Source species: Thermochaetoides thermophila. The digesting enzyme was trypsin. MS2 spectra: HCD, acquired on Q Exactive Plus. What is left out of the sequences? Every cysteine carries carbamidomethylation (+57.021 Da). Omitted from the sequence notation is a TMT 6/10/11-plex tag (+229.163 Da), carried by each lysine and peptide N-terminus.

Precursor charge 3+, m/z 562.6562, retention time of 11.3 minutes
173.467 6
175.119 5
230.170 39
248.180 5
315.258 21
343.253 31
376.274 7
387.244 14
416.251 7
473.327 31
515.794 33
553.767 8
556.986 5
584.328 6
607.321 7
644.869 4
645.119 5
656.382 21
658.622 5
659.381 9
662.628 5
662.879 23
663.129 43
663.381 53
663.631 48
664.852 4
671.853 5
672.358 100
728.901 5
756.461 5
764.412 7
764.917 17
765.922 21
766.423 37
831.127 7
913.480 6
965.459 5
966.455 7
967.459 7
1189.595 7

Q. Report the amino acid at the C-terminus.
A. It is lysine (K).

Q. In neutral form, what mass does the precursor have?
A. A neutral mass of 1684.947 Da follows from (m/z − 1.00728) × 3.

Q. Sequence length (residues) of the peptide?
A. Peptide length = 11 residues.

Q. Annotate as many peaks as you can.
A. 672.36 = y10++ | 230.17 = tag ion | 766.42 = b5-H2O+ | 515.79 = y7++ | 473.33 = y2+ | 343.25 = b1+ | 656.38 = b4+ | 315.26 = a1+ | 387.24 = y5++ | 376.27 = y1+ | 607.32 = b9++ | 913.48 = b6+ | 556.99 = precursor-NH3+++ | 756.46 = y5-NH3+

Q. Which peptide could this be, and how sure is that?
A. IPTDQESGRPK, probability 99%